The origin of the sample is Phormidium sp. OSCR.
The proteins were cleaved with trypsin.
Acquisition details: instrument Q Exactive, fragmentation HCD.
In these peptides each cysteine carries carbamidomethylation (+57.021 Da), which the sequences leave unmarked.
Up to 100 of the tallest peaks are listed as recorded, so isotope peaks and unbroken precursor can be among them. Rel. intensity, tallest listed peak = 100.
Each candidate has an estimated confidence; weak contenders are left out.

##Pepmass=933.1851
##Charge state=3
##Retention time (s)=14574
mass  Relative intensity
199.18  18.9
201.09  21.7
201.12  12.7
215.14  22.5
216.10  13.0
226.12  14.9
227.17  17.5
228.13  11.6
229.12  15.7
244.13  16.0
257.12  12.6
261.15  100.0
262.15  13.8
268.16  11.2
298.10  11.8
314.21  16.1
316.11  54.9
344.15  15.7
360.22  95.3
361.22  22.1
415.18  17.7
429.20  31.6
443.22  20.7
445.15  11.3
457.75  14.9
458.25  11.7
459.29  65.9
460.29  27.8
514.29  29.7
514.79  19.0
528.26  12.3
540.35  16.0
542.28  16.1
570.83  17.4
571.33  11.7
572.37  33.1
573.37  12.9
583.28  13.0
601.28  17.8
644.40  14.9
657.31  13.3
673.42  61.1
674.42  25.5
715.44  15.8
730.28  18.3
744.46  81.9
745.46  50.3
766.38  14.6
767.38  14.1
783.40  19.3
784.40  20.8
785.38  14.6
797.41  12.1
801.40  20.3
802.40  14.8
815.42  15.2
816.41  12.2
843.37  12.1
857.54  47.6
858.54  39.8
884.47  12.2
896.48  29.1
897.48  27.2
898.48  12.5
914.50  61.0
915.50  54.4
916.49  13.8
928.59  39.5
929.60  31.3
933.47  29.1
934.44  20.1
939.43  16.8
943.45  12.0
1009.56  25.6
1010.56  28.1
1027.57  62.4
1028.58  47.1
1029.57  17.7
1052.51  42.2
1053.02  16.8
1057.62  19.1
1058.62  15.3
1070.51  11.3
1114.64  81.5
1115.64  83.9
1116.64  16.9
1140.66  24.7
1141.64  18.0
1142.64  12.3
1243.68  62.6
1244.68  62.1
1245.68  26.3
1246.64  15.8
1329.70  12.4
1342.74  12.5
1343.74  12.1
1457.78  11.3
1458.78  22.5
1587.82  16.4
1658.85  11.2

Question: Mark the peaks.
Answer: [(261.15, "y2"), (360.22, "y3"), (459.29, "y4"), (572.37, "y5"), (673.42, "y6"), (744.46, "y7"), (857.54, "y8"), (928.59, "y9"), (1057.62, "y10"), (1114.64, "y11"), (1243.68, "y12"), (1342.74, "y13"), (1457.78, "y14"), (443.22, "b4"), (801.40, "b8"), (1027.57, "b10"), (1140.66, "b11"), (244.13, "y2-NH3"), (583.28, "b6-H2O"), (783.40, "b8-H2O"), (896.48, "b9-H2O"), (1009.56, "b10-H2O"), (199.18, "LL-CO internal"), (201.09, "AE internal"), (201.12, "SL internal"), (215.14, "TL internal"), (216.10, "SQ internal"), (227.17, "LL internal"), (229.12, "VE internal"), (257.12, "QQ internal"), (298.10, "AED-H2O internal"), (314.21, "SLL internal"), (316.11, "AED internal"), (415.18, "AEDV internal"), (429.20, "IAED internal"), (361.22, "y3 13C"), (460.29, "y4 13C"), (573.37, "y5 13C"), (674.42, "y6 13C"), (745.46, "y7 13C"), (802.40, "b8 13C"), (858.54, "y8 13C"), (897.48, "b9-H2O 13C"), (898.48, "b9-H2O 13C2"), (929.60, "y9 13C"), (1010.56, "b10-H2O 13C"), (1028.58, "b10 13C"), (1058.62, "y10 13C"), (1115.64, "y11 13C"), (1116.64, "y11 13C2"), (1244.68, "y12 13C"), (1245.68, "y12 13C2"), (1343.74, "y13 13C")]

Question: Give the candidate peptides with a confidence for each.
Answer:
- VSQQSASLLIIAEDVEGEALATLVVNK - very likely

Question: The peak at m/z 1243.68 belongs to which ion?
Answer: The signal at m/z 1243.68 is annotated y12: the last 12 residues (EGEALATLVVNK), charge 1+.

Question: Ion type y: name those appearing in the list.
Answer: y2, y3, y4, y5, y6, y7, y8, y9, y10, y11, y12, y13 and y14.

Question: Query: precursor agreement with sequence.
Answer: Error +7.6 ppm vs. calculated m/z 933.1780.

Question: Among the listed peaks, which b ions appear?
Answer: b4, b8, b10 and b11.